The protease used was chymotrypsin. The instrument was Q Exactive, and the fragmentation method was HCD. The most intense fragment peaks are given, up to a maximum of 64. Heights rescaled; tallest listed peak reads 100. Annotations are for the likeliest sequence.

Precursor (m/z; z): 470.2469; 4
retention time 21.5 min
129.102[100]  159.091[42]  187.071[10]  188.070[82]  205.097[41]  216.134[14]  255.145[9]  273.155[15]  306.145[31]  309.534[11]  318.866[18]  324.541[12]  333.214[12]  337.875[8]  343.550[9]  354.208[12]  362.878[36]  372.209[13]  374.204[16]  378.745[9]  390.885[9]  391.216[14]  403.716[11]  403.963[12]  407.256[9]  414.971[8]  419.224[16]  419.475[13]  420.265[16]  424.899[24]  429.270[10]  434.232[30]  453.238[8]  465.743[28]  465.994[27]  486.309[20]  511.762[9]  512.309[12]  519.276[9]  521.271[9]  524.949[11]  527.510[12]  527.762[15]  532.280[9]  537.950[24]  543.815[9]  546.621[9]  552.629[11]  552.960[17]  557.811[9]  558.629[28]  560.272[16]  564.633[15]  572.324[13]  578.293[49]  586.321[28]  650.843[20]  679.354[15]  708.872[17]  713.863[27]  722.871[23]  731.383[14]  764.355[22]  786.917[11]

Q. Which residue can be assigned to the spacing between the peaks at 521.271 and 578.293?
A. The residue mass of glycine (G) is 57.021, which matches the gap of 57.022.

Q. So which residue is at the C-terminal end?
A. Tryptophan, symbol W.

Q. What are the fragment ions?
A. 205.097 y1, 306.145 y2, 521.271 y4, 578.293 y5, 764.355 y7, 378.745 b6^2, 429.270 b7^2, 318.866 b8^3, 557.811 b9^2, 372.209 b9^3, 586.321 b10^2, 391.216 b10^3, 650.843 b11^2, 679.354 b12^2, 453.238 b12^3, 722.871 b13^2, 786.917 b14^2, 524.949 b14^3, 558.629 b15^3, 420.265 b7-H2O^2, 713.863 b13-H2O^2, 465.743 precursor-H2O^4, 465.994 precursor-NH3^4, 187.071 int. GE, 216.134 int. SK, 255.145 int. GSK-H2O, 273.155 int. GSK, 374.204 int. GSKT, 159.091 Imm-W

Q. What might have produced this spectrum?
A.
- RITTRKTPC[+57.0215]GEGSKTW, confident

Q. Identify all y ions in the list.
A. y1, y2, y4, y5 and y7.

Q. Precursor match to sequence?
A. Using the theoretical m/z of 470.2467, one obtains an error of +0.4 ppm.

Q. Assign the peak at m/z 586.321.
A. The peak at m/z 586.321 is assigned to b10^2, which represents the first 10 residues (RITTRKTPCG), charge 2+.

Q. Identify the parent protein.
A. Small ribosomal subunit protein uS10 (RPS20, P60866), residues 62 to 77.